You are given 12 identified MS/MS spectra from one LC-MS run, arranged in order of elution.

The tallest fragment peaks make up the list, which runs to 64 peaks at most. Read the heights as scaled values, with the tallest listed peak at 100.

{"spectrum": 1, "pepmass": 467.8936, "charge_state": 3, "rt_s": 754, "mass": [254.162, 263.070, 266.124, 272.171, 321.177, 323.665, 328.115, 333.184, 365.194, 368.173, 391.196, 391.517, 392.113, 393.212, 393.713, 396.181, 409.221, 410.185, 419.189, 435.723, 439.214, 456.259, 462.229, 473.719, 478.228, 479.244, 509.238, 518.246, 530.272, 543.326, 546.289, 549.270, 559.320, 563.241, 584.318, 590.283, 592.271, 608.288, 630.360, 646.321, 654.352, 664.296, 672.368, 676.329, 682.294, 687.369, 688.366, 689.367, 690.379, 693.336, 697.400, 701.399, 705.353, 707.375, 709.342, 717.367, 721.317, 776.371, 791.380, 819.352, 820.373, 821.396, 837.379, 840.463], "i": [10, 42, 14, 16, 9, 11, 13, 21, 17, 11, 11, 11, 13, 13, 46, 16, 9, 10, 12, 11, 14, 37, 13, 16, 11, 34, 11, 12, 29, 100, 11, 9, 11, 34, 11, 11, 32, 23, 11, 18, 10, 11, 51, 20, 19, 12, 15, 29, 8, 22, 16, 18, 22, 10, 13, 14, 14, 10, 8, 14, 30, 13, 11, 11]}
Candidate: PRFEYTEGTSSK (confidence 90%)
Bond coverage: 6 of 11 | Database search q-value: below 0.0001 | Measured neutral mass: 1400.659 Da
Assignments: 254.16 b2 | 321.18 y3 | 479.24 y5 | 530.27 b4 | 590.28 y6-H2O | 608.29 y6 | 693.34 b5 | 709.34 y7 | 776.37 b6-H2O
Further peaks fit a co-eluting peptide: LDINSESR, charge 2, m/z 467.24; its peaks: 391.20 y3 | 478.23 y4 | 592.27 y5 | 705.35 y6

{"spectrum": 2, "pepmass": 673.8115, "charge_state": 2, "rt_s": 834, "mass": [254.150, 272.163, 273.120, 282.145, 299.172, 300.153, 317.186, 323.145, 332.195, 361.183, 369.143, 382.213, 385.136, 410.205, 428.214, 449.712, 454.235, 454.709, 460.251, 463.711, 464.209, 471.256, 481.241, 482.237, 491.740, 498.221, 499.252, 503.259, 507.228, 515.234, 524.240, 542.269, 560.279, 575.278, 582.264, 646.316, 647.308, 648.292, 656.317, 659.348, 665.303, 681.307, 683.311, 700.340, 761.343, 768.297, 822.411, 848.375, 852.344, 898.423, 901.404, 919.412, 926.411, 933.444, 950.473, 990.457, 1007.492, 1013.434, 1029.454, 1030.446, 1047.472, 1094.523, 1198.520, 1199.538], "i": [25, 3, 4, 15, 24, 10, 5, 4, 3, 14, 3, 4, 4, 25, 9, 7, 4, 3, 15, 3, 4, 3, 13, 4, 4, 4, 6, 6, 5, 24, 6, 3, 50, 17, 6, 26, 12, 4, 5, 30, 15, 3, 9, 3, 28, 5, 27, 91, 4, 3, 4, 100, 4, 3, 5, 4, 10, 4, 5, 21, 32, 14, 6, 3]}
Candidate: EGIQASDADVDAR (confidence 99%)
Bond coverage: 8 of 12 | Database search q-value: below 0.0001 | Measured neutral mass: 1345.608 Da
Assignments: 272.16 a3 | 282.15 b3-H2O | 299.17 int(GIQ) | 300.15 b3 | 361.18 y3 | 410.21 b4-H2O | 428.21 b4 | 460.25 y4 | 471.26 a5 | 481.24 b5-H2O | 499.25 b5 | 515.23 y10-H2O^2+ | 524.24 y10^2+ | 575.28 y5 | 646.32 y6 | 665.30 parent-NH3^2+ | 761.34 y7 | 848.38 y8 | 901.40 y9-H2O | 919.41 y9 | 1029.45 y10-H2O | 1030.45 y10-NH3 | 1047.47 y10

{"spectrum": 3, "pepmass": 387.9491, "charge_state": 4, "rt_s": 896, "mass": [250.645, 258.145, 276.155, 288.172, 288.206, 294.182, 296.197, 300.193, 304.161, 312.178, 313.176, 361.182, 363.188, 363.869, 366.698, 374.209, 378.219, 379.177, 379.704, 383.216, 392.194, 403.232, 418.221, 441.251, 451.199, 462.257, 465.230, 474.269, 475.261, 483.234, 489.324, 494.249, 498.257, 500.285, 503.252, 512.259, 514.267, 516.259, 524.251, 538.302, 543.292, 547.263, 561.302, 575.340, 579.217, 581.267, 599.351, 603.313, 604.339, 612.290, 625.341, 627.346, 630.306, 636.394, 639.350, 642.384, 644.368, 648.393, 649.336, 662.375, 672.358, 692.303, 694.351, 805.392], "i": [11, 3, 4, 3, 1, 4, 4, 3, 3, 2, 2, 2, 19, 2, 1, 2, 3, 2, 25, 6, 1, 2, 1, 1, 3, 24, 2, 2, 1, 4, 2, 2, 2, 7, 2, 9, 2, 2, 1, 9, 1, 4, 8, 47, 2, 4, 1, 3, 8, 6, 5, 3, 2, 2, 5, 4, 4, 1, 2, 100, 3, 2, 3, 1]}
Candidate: TEGSDHALILEAHR (confidence 90%)
Bond coverage: 4 of 13 | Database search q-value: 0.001 | Measured neutral mass: 1547.767 Da
Assignments: 312.18 y2 | 313.18 y5^2+ | 383.22 y3 | 494.25 y4-H2O | 512.26 y4 | 625.34 y5

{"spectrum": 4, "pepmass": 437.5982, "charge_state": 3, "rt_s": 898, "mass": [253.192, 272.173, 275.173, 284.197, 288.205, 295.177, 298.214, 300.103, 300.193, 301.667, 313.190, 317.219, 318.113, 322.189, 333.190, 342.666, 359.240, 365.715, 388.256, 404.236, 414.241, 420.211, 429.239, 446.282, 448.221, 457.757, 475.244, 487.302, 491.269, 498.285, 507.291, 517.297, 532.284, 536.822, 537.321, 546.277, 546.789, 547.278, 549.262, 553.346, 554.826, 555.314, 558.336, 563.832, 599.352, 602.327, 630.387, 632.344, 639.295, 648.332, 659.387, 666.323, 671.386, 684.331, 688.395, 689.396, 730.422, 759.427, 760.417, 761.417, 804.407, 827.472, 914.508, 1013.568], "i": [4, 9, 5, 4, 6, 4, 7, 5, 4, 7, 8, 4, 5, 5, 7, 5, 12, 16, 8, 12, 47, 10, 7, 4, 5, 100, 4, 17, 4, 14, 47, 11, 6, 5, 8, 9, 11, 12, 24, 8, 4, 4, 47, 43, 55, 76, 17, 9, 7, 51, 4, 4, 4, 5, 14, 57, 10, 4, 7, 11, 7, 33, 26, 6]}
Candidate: IAIVSPKPQTTR (confidence 99%)
Bond coverage: 7 of 11 | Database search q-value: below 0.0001 | Measured neutral mass: 1309.773 Da
Assignments: 284.20 int(AIV) | 295.18 int(SPK-H2O) | 298.21 b3 | 300.19 int(IVS) | 301.67 y5^2+ | 313.19 int(SPK) | 365.72 y6^2+ | 414.24 y7^2+ | 457.76 y8^2+ | 498.29 y9-H2O^2+ | 507.29 y9^2+ | 554.83 y10-H2O^2+ | 563.83 y10^2+ | 599.35 y11^2+ | 602.33 y5 | 730.42 y6 | 827.47 y7 | 914.51 y8 | 1013.57 y9

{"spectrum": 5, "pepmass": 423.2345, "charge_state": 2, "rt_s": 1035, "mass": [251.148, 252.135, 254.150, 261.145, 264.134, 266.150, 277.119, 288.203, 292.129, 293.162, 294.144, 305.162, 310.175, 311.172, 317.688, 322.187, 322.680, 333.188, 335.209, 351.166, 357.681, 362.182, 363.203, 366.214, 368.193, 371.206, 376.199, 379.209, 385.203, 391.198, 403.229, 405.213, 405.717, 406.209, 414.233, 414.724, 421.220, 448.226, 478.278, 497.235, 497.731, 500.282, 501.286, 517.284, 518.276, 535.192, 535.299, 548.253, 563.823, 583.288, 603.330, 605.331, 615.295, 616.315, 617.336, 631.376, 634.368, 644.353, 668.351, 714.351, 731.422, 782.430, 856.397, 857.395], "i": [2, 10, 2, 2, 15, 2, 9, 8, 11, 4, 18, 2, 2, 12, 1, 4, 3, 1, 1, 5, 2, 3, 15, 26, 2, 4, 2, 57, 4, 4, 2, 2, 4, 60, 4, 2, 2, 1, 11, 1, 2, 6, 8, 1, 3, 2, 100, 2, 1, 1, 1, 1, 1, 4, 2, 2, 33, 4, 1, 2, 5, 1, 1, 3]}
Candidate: NPVGVGFR (confidence 99%)
Bond coverage: 6 of 7 | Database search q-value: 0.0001 | Measured neutral mass: 844.454 Da
Assignments: 254.15 int(PVG) | 293.16 b3-H2O | 294.14 b3-NH3 | 305.16 y2-NH3 | 311.17 b3 | 317.69 y6^2+ | 322.19 y2 | 351.17 b4-NH3 | 362.18 y3-NH3 | 366.21 y7^2+ | 368.19 b4 | 379.21 y3 | 414.23 parent-H2O^2+ | 414.72 parent-NH3^2+ | 478.28 y4 | 518.28 y5-NH3 | 535.30 y5 | 617.34 y6-NH3 | 634.37 y6 | 731.42 y7

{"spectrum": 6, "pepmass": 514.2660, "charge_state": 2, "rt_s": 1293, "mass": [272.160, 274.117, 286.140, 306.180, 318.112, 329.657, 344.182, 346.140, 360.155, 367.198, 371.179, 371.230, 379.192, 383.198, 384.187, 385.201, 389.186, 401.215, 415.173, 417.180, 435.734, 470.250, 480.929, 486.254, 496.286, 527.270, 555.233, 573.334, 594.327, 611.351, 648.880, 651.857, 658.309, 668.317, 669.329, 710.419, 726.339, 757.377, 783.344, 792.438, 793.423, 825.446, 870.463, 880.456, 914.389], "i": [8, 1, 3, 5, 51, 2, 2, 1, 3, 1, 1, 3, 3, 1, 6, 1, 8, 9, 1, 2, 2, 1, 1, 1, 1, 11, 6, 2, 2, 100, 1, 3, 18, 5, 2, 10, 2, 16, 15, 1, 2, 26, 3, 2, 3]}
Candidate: AMDVPLPER (confidence 99%)
Bond coverage: 4 of 8 | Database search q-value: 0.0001 | Measured neutral mass: 1026.517 Da
Assignments: 306.18 y5^2+ | 318.11 b3 | 346.14 int(MDV) | 384.19 y3-NH3 | 389.19 a4 | 401.22 y3 | 417.18 b4 | 496.29 y4-H2O | 594.33 y5-NH3 | 611.35 y5 | 710.42 y6 | 825.45 y7
Further peaks fit a co-eluting peptide: LMDLGC[+57.0215]YR, charge 2, m/z 514.24; its peaks: 555.23 y4 | 668.32 y5 | 783.34 y6 | 914.39 y7

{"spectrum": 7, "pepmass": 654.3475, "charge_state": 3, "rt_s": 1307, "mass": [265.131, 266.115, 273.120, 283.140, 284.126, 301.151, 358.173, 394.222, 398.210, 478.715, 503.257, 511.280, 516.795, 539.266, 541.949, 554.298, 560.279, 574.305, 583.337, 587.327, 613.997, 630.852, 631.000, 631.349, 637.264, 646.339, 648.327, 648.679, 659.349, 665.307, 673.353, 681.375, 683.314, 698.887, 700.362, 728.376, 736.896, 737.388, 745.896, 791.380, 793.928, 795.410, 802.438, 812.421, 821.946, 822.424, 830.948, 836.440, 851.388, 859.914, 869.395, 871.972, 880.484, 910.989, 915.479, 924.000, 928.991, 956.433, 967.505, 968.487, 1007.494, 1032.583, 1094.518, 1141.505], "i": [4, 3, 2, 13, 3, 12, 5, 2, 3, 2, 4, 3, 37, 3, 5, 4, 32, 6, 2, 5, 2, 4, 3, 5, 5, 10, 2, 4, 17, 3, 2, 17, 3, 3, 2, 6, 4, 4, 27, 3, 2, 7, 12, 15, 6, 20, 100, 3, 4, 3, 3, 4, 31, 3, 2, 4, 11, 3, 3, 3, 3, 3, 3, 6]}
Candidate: NSVGLETLDHLTHNVRR (confidence 99%)
Bond coverage: 9 of 16 | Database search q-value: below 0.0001 | Measured neutral mass: 1960.021 Da
Assignments: 283.14 b3-H2O | 284.13 b3-NH3 | 301.15 b3 | 358.17 b4 | 516.80 y8^2+ | 554.30 y14^3+ | 574.31 y9^2+ | 587.33 y15^3+ | 630.85 y10^2+ | 631.35 y10^2+ 13C | 648.68 parent-NH3^3+ | 681.38 y11^2+ | 736.90 y12-H2O^2+ | 737.39 y12-NH3^2+ | 745.90 y12^2+ | 793.93 y13-NH3^2+ | 802.44 y13^2+ | 821.95 y14-H2O^2+ | 830.95 y14^2+ | 871.97 y15-NH3^2+ | 880.48 y15^2+ | 915.48 y16-NH3^2+ | 924.00 y16^2+ | 1032.58 y8
Further peaks fit a co-eluting peptide: NAHSATTWSGQYVGGAEAR, charge 3, m/z 654.97; its peaks: 503.26 y5 | 560.28 y6 | 659.35 y7 | 683.31 b7 | 869.40 b8 | 1007.49 y10 | 1094.52 y11 | 1141.51 b11

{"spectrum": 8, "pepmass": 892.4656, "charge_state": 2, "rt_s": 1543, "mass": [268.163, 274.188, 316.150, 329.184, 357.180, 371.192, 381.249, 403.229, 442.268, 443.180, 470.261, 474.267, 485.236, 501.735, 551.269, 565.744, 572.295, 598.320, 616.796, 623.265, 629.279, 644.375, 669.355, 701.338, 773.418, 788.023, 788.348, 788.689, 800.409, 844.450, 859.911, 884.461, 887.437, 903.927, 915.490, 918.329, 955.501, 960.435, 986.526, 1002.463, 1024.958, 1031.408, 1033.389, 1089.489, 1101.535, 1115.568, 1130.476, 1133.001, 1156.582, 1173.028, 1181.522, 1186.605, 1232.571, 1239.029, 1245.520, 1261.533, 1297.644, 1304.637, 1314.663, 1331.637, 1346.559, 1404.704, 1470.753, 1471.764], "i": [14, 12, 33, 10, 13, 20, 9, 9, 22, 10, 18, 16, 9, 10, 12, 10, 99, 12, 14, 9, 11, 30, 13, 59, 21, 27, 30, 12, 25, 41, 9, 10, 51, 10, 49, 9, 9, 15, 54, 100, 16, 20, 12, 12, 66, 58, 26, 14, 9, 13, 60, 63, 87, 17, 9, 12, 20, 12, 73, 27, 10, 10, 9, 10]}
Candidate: LAEGVQAEAAAEGLAEVR (confidence 99%)
Bond coverage: 14 of 17 | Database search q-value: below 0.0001 | Measured neutral mass: 1782.917 Da
Assignments: 274.19 y2 | 357.18 int(AEGV) | 371.19 b4 | 403.23 y3 | 442.27 a5 | 470.26 b5 | 474.27 y4 | 598.32 b6 | 644.38 y6 | 669.36 b7 | 773.42 y7 | 800.41 y16^2+ | 844.45 y8 | 915.49 y9 | 986.53 y10 | 1115.57 y11 | 1186.61 y12 | 1297.64 y13-NH3 | 1314.66 y13 | 1470.75 y15 | 1471.76 y15 13C
Further peaks fit a co-eluting peptide: SLDPSEENSGGC[+57.0215]LVMVDSVEPYHR, charge 3, m/z 893.07; its peaks: 316.15 b3 | 572.30 y4 | 629.28 b6 | 701.34 y5 | 887.44 y7 | 1002.46 y8 | 1101.54 y9 | 1232.57 y10 | 1331.64 y11 | 1346.56 b13

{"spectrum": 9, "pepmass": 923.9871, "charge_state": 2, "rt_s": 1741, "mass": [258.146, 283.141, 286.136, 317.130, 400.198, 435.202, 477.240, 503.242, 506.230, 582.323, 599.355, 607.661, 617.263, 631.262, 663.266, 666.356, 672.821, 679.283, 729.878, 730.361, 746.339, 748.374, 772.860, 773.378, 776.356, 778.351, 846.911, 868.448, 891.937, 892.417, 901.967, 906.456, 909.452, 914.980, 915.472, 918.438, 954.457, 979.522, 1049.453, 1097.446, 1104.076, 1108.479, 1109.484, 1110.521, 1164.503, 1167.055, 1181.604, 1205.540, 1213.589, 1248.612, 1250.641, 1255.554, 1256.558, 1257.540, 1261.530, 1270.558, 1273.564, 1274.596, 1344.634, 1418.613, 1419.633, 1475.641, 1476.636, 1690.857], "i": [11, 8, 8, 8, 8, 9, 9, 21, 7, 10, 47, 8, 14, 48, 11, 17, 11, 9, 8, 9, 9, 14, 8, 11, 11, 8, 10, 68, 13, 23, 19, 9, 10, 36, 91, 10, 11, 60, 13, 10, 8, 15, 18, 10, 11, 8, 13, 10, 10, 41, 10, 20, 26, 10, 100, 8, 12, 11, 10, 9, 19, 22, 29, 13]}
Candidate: RLSLEPGDLAELTYGGR (confidence 90%)
Bond coverage: 4 of 16 | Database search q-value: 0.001 | Measured neutral mass: 1845.960 Da
Assignments: 286.14 int(GDL) | 435.20 y4-NH3 | 582.32 b5-NH3 | 599.36 b5 | 666.36 y6 | 868.45 b8 | 914.98 parent-H2O^2+ | 915.47 parent-NH3^2+ | 979.52 y9 | 1181.60 b11 | 1248.61 y12 | 1690.86 y16

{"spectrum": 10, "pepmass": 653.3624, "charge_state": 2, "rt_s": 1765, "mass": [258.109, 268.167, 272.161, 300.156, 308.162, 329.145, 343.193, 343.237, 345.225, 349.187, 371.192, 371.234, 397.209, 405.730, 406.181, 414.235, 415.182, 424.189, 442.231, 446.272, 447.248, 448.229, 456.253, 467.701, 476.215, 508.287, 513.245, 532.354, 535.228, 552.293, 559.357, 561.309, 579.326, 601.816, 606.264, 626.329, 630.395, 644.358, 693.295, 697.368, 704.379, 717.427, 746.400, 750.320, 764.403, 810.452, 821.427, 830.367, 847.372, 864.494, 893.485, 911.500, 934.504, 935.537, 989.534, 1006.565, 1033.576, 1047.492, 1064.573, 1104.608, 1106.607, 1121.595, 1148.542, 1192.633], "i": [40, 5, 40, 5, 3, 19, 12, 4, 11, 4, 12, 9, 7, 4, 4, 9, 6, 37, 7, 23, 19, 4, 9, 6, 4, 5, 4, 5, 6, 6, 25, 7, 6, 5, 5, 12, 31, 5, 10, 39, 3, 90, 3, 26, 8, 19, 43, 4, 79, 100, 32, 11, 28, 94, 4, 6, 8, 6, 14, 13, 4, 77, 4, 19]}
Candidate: LAGEAFSAITGLR (confidence 99%)
Bond coverage: 10 of 12 | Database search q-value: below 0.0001 | Measured neutral mass: 1304.710 Da
Assignments: 258.11 int(AGE) | 272.16 int(SAI) | 329.15 int(AGEA) | 345.23 y3 | 371.19 b4 | 414.24 a5 | 442.23 b5 | 446.27 y4 | 552.29 y11-H2O^2+ | 559.36 y5 | 630.40 y6 | 644.36 parent-H2O^2+ | 717.43 y7 | 864.49 y8 | 935.54 y9 | 1064.57 y10 | 1121.60 y11 | 1192.63 y12
Further peaks fit a co-eluting peptide: HVFELALTLSPGSAEC[+57.0215]AR, charge 3, m/z 653.33; its peaks: 513.25 b4 | 535.23 y4 | 606.26 y5 | 626.33 b5 | 693.30 y6 | 697.37 b6 | 750.32 y7 | 810.45 b7 | 847.37 y8 | 911.50 b8 | 1047.49 y10 | 1148.54 y11

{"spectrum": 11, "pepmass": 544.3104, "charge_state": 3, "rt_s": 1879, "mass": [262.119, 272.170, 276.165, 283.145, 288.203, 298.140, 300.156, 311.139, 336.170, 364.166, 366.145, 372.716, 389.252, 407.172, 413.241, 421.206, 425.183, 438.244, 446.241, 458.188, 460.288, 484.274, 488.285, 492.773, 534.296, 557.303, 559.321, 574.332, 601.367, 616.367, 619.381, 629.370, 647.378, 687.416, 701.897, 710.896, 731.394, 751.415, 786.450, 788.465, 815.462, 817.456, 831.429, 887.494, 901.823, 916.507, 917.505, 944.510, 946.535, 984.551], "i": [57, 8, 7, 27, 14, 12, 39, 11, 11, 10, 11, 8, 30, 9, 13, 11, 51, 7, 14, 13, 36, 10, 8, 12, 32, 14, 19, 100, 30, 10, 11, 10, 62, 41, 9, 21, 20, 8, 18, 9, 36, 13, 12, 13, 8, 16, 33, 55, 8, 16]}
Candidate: LPPPELPAELNATLR (confidence 99%)
Bond coverage: 10 of 14 | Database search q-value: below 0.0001 | Measured neutral mass: 1629.909 Da
Assignments: 288.20 y2 | 298.14 int(PAE) | 389.25 y3 | 421.21 int(PPPE) | 460.29 y4 | 492.77 y9^2+ | 534.30 b5 | 557.30 y5-NH3 | 574.33 y5 | 619.38 a6 | 629.37 b6-H2O | 647.38 b6 | 687.42 y6 | 701.90 y13-H2O^2+ | 710.90 y13^2+ | 815.46 b8 | 887.49 y8 | 944.51 b9 | 984.55 y9

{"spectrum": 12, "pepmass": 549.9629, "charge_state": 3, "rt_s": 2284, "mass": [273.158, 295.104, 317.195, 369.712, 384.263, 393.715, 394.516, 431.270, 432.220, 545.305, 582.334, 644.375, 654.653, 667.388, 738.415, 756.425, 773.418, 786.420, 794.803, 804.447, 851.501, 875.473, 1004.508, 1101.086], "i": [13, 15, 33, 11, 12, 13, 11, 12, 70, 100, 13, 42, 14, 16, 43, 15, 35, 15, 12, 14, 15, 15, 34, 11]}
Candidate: FPTLPFTAEVIDAAR (confidence 90%)
Bond coverage: 5 of 14 | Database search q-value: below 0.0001 | Measured neutral mass: 1646.867 Da
Assignments: 273.16 y5^2+ | 317.20 y3 | 432.22 y4 | 545.31 y5 | 644.38 y6 | 773.42 y7 | 786.42 b7-H2O | 875.47 b8 | 1004.51 b9

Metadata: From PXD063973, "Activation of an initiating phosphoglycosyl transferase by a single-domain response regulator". Sampled organism(s): Myxococcus xanthus DK 1622. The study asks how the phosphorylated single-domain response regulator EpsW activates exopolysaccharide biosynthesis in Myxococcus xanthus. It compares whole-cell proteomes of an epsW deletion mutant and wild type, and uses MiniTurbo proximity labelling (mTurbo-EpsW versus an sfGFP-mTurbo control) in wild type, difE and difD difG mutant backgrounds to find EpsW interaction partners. Sample conditions: strain: DK1622 background; material: cells. Protease for the digest: trypsin. Instrument: Orbitrap Exploris 480, HCD.